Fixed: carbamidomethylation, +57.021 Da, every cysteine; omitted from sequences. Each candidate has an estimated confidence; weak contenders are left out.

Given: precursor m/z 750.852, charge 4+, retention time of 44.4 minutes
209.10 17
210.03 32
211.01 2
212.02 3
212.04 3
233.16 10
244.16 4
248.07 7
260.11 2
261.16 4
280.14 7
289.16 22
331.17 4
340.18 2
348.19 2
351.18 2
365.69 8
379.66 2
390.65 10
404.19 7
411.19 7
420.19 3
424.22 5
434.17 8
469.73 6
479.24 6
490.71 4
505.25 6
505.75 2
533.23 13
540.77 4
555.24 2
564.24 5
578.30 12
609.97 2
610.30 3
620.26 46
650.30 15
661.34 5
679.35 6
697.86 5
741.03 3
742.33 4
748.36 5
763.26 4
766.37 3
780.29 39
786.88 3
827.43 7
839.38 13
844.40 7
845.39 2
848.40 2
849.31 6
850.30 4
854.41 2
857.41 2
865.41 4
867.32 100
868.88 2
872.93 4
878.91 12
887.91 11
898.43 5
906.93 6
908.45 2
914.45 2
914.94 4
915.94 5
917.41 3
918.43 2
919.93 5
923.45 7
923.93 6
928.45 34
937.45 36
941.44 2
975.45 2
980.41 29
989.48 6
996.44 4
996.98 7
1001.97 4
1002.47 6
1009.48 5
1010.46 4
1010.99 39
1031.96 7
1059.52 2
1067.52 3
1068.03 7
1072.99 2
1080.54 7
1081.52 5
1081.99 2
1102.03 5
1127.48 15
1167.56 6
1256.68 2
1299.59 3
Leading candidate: AHAAQVTCVAASPHK(carb)DSVFLSCSEDNR
Posterior probability: 90%
Lower-ranked matches: none found
Modifications: carbamylation on K15; Elemental formula: C123H194N40O44S2; Calculated monoisotopic mass: 2999.3614 Da; Share of listed intensity explained: 77%; Order not shown by the fragments: A1-H2, H14-K15, N26-R27
Fragment annotation: 209.10 [b2] | 233.16 [internal-FL-28] | 248.07 [internal-SC] | 260.11 [internal-CV] | 261.16 [internal-FL] | 280.14 [b3] | 289.16 [y2] | 331.17 [b7-18^2+] | 340.18 [b7^2+] | 348.19 [internal-FLS] | 351.18 [b4] | 390.65 [y6^2+] | 404.19 [y3] | 411.19 [b8-18^2+] | 420.19 [b8^2+] | 434.17 [y7^2+] | 469.73 [b9^2+] | 479.24 [b5] | 490.71 [y8^2+] | 505.25 [b10^2+] | 533.23 [y4] | 540.77 [b11^2+] | 555.24 [y9-18^2+] | 564.24 [y9^2+] | 578.30 [b6] | 620.26 [y5] | 661.34 [b7-18] | 679.35 [b7] | 741.03 [b21^3+] | 763.26 [y6-17] | 780.29 [y6] | 786.88 [b15^2+] | 839.38 [b8] | 844.40 [b16^2+] | 849.31 [y7-18] | 850.30 [y7-17] | 867.32 [y7] | 868.88 [y14^2+] | 878.91 [b17-18^2+] | 887.91 [b17^2+] | 917.41 [y15^2+] | 928.45 [b18-18^2+] | 937.45 [b18^2+] | 980.41 [y8] | 996.44 [y17^2+] | 1001.97 [b19-18^2+] | 1002.47 [b19-17^2+] | 1009.48 [b10] | 1010.99 [b19^2+] | 1031.96 [y18^2+] | 1067.52 [b20^2+] | 1068.03 [b20^2+ 13C] | 1072.99 [y19-17^2+] | 1080.54 [b11] | 1102.03 [b21-18^2+] | 1127.48 [y9] | 1167.56 [b12]

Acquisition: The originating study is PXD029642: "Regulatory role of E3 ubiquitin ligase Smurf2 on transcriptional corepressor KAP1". The sample derives from Homo sapiens. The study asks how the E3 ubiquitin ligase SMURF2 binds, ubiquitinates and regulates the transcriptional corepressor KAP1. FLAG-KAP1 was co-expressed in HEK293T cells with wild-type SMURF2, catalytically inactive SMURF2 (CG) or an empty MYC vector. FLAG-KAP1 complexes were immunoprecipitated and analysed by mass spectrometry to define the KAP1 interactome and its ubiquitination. Conditions of this sample: strain: HEK293T; material: cells; genotype: FLAG-KAP1 overexpression. The protease used was trypsin. Instrument = Q Exactive; fragmentation = HCD.